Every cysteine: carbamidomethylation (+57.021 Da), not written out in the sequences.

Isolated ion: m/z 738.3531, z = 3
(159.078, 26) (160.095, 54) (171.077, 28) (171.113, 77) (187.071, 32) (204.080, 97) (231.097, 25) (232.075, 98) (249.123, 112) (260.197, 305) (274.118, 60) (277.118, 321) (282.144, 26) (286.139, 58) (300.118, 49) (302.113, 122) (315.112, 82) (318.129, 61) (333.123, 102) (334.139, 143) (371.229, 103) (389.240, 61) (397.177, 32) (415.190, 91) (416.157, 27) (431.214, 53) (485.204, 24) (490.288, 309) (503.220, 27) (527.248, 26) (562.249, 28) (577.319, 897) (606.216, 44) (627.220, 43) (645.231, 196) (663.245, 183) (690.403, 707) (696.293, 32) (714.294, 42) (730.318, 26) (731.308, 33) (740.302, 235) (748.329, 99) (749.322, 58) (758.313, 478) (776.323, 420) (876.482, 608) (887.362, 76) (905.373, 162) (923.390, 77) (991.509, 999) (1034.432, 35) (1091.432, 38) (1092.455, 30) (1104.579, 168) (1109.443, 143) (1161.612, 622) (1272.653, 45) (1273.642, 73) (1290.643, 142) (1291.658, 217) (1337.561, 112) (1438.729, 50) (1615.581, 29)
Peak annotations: int. GL 171.113, int. EG 187.071, a2 204.080, int. TE 231.097, b2 232.075, int. FE-CO 249.123, y2 260.197, int. DW-CO 274.118, int. FE 277.118, int. DGL 286.139, int. STE-H2O 300.118, int. DW 302.113, b3-H2O 315.112, int. STE 318.129, b3 333.123, int. FEG 334.139, y3-H2O 371.229, y3 389.240, b4-H2O 416.157, int. LSTE 431.214, y4 490.288, y5 577.319, b6 606.216, b7-H2O 645.231, b7 663.245, y6 690.403, a8 748.329, b8-H2O 758.313, b8 776.323, y7 876.482, b9-H2O 905.373, b9 923.390, y8 991.509, b10-H2O 1034.432, y10 1161.612, y11-H2O 1272.653, y11-NH3 1273.642, y11 1290.643, b13 1337.561
Ranking:
- CATTGDGLFEGLDWLSTELK, 0.99
Modified residues: only the fixed ones
Calculated mass: 2212.0358 Da
Error: +0.8 ppm
Intensity explained: 84%
Bond coverage: 14 of 19
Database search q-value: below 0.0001
Taxon: Sordaria macrospora
Measured neutral mass: 2212.037 Da
Termini: one end was not made by the enzyme

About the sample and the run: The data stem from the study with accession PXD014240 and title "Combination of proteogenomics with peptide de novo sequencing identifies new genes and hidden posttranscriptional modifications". The sample derives from Sordaria macrospora. Digestion of the proteins employed trypsin.